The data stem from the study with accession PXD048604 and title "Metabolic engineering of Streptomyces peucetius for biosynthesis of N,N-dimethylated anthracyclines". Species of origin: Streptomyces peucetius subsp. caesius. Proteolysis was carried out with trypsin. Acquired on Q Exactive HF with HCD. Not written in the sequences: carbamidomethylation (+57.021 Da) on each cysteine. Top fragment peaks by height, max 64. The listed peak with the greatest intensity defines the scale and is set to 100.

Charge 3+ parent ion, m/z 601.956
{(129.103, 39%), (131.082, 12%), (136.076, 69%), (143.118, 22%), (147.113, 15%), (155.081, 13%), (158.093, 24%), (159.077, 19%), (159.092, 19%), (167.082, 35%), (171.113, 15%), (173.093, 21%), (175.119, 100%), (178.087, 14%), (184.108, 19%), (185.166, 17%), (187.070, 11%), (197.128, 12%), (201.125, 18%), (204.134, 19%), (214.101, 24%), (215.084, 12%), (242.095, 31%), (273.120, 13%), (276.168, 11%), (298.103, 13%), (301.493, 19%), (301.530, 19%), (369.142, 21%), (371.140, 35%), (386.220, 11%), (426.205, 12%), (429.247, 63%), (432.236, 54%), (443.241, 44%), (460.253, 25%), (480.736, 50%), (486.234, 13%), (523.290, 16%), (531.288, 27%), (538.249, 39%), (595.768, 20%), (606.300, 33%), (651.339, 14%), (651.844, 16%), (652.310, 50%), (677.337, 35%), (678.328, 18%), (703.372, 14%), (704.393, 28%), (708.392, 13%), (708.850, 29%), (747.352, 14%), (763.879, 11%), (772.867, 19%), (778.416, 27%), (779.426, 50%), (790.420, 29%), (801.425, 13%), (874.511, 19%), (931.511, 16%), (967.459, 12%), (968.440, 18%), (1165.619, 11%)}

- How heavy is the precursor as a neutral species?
  The value is 1802.846 Da, the product of (m/z − 1.00728) and 3.

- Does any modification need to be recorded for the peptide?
  Modifications to report: none.

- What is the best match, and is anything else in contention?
  QMQLLDDGRAEDWAR
Assignment confidence: 99%
Not ruled out: none

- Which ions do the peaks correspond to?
  175.119 = y1; 432.236 = y3; 747.352 = y6; 480.736 = y8(2+); 538.249 = y9(2+); 595.768 = y10(2+); 652.310 = y11(2+); 708.850 = y12(2+); 772.867 = y13(2+); 158.093 = y1-NH3; 763.879 = y13-H2O(2+); 242.095 = b2-H2O; 371.140 = b3-NH3; 159.092 = imm W

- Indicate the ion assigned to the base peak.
  That peak, m/z 175.119, is y1: the last residue (R), charge 1+.